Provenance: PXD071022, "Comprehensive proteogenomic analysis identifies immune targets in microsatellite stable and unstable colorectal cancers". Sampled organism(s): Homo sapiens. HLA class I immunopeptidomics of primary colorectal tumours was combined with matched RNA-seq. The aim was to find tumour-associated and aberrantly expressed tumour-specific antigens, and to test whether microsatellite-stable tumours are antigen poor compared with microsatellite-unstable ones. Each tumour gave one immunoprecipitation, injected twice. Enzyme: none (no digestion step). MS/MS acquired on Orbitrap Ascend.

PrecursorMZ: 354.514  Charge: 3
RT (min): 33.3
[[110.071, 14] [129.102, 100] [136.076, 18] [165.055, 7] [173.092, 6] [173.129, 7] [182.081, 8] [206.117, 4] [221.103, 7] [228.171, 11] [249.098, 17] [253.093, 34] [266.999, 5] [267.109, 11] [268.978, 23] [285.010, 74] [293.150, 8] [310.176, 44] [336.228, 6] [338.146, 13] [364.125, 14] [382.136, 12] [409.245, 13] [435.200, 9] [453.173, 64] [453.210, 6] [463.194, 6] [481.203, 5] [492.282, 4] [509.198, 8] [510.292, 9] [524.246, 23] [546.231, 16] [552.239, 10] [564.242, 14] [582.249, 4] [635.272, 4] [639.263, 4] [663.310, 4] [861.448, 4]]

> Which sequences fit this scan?
AEHDVTVKY, probability 99%

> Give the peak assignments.
y1 (182.081) | y2 (310.176) | y3 (409.245) | y4 (510.292) | y7 (861.448) | b3 (338.146) | b4 (453.173) | b5 (552.239) | y2-NH3 (293.150) | y4-H2O (492.282) | b6-H2O (635.272) | a2 (173.092) | a5 (524.246) | int EHD-H2O (364.125) | int EHD (382.136) | int HDVT (453.210) | int EHDV (481.203) | imm(H) (110.071) | imm(Y) (136.076)

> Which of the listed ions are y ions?
y1, y2, y3, y4 and y7.

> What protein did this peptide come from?
Xaa-Arg dipeptidase (PM20D2, Q8IYS1), residues 202 to 210.

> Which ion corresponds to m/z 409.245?
m/z 409.245: y3, the last 3 residues (VKY), charge 1+.